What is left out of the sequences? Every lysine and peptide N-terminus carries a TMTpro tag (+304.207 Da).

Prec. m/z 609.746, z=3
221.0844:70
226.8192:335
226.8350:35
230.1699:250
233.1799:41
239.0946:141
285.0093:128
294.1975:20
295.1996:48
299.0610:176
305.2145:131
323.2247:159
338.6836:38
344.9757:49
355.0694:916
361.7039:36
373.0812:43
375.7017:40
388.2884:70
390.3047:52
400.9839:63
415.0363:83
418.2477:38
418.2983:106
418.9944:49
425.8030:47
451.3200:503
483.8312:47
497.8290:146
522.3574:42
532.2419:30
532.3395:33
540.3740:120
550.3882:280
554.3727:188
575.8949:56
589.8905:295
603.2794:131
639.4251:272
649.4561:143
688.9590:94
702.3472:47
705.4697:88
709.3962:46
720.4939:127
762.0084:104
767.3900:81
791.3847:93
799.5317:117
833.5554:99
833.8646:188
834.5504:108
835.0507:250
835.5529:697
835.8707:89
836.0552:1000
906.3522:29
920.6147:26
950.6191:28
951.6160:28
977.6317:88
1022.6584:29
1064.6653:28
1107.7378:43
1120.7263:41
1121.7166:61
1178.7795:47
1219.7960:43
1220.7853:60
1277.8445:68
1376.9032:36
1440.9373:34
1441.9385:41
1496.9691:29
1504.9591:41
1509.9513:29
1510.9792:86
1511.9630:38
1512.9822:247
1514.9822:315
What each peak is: 451.3200 y1 +K; 550.3882 y2 +V; 649.4561 y3 +V; 720.4939 y4 +A; 920.6147 y6 +SL; 977.6317 y7 +G; 705.4697 y8^2 +K; 418.2983 b1 +L; 425.8030 b2^2 +K; 497.8290 b4^2 +GS; 1107.7378 b5 +L; 554.3727 b5^2; 1178.7795 b6 +A; 589.8905 b6^2; 1277.8445 b7 +V; 639.4251 b7^2; 1376.9032 b8 +V; 688.9590 b8^2; 390.3047 a1; 305.2145 whole tag
Possible peptides:
1) LKGSLAVVK, 99%
Mods: only the fixed ones
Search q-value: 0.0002
Protein match: AMIN domain-containing protein (Bd3169, Q6MII8)
Residues whose order the peaks leave open: none

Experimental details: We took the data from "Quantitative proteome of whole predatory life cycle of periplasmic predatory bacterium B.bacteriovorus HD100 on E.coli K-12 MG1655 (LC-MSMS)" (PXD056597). The sample is from Bdellovibrio bacteriovorus HD100. Experimental condition: strain: HD100 and K-12 MG1655; material: cell pellet; genotype: wild type; medium: Ca/HEPES buffer. Peptides were produced with trypsin as the protease. The instrument in this experiment was Orbitrap Fusion Lumos.